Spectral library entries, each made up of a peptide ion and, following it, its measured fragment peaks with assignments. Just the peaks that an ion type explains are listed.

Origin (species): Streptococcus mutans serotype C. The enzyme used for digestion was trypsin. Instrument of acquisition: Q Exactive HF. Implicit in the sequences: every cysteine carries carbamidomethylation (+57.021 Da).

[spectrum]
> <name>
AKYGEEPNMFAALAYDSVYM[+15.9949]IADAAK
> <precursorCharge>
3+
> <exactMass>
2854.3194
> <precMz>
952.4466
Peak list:
200.140;279 <b2>,
212.102;371 <internal-PN>,
218.150;204 <y2>,
279.097;156 <internal-YD>,
289.188;264 <y3>,
343.145;188 <internal-PNM>,
404.214;439 <y4>,
475.251;499 <y5>,
479.178;188 <internal-YGEE>,
584.259;171 <b10^2>,
588.338;443 <y6>,
619.781;176 <b11^2>,
632.286;330 <internal-PNMFAA>,
655.297;168 <b12^2>,
671.371;190 <y7-CH4SO>,
678.309;321 <b6>,
735.374;372 <y7>,
834.433;579 <y8-CH4SO>,
889.397;201 <b8>,
898.432;1000 <y8>,
997.500;219 <y9>,
1084.537;555 <y10>,
1135.567;432 <y11-CH4SO>,
1199.556;618 <y11>,
1238.539;255 <b11>,
1309.590;728 <b12>,
1362.631;664 <y12>,
1422.658;223 <b13>,
1433.661;410 <y13>
Assignment confidence: very high, 99%